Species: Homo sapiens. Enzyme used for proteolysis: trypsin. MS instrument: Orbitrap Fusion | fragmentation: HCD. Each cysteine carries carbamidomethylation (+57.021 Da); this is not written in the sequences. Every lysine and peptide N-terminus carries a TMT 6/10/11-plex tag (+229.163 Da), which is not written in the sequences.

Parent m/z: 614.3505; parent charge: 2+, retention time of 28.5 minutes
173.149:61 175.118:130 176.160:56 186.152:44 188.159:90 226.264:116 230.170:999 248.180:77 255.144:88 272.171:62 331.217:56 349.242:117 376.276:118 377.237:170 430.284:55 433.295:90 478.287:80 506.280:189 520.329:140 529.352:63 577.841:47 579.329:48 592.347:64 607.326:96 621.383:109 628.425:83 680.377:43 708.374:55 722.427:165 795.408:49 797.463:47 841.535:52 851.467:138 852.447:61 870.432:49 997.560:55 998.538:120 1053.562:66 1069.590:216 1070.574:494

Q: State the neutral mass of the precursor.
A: 1226.686 Da, found by subtracting 1.00728 from the m/z and multiplying the difference by 2.

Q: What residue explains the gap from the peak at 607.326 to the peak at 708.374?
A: With a residue mass of 101.048, threonine (T) matches the gap of 101.048.

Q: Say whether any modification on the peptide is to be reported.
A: No, none to report.

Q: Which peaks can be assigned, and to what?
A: y(1) (376.276), y(2) (433.295), y(3) (520.329), y(4) (621.383), y(5) (722.427), y(6) (851.467), b(1) (377.237), b(2) (506.280), b(3) (607.326), b(4) (708.374), b(5) (795.408), a(1) (349.242), a(2) (478.287), a(3) (579.329), a(4) (680.377), intact tag (230.170)

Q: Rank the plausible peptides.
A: FETTSGK
Posterior probability: 0.99

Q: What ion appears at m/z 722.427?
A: Ion y(5) is the peak at m/z 722.427: the last 5 residues (TTSGK), charge 1+.

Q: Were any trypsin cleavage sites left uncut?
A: None were missed.